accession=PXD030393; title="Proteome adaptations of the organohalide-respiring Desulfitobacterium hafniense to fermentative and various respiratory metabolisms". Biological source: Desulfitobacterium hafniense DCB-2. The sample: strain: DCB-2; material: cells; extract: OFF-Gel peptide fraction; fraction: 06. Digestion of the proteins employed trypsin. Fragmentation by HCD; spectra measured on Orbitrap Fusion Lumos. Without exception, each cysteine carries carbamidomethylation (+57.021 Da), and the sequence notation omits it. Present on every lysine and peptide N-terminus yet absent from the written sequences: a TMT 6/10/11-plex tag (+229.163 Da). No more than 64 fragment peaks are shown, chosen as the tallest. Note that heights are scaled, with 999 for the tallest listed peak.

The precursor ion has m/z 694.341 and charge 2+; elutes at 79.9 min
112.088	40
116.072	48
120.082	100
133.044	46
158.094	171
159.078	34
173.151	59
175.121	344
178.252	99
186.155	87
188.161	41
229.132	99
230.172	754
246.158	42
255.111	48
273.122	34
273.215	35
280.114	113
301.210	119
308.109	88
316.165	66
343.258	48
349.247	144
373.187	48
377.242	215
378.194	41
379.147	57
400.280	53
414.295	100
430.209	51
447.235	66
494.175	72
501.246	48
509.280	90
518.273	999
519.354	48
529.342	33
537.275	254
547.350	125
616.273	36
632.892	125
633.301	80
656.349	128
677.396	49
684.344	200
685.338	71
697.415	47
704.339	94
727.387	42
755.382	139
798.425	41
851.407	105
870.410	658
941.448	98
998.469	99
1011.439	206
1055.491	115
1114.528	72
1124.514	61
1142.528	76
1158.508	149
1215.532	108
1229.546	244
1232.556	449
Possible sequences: {"FCFADAGGSAR": "99%"}
PTMs: only the fixed ones
Chemical formula: C57[13C]4H91N16[15N]O18S
Theoretical neutral mass: 1386.6553 Da
Explained intensity: 74%
Cleavages seen: 10 of 10
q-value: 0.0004
Source protein: Radical SAM domain protein (Dhaf_3141, B8G0A3)
Protein positions: 108-118
Organism: Desulfitobacterium hafniense
Measured neutral mass: 1386.667 Da
Order not shown by the fragments: none
Interpreted peaks:
- 518.273: y6
- 230.172: whole tag
- 870.410: b5
- 175.121: y1
- 537.275: b2
- 377.242: b1
- 1011.439: y10
- 684.344: b3
- 158.094: y1-NH3
- 349.247: a1
- 755.382: b4
- 656.349: a3
- 1055.491: b8
- 280.114: int. CF-CO
- 851.407: y9
- 120.082: imm. F
- 229.132: y2-NH3
- 998.469: b7
- 941.448: b6
- 704.339: y8
- 509.280: a2
- 308.109: int. CF
- 633.301: y7
- 1142.528: b9
- 494.175: int. CFAD
- 1114.528: a9
- 685.338: prec-H2O++
- 316.165: y3-NH3
- 447.235: y5
- 1124.514: b9-H2O
- 379.147: int. CFA
- 430.209: y5-NH3
- 501.246: y6-NH3
- 373.187: y4-NH3
- 133.044: imm. C(cam)
- 246.158: y2
- 727.387: a4
- 112.088: imm. R-NH3
- 616.273: y7-NH3
- 159.078: int. SA
- 273.122: int. AGGS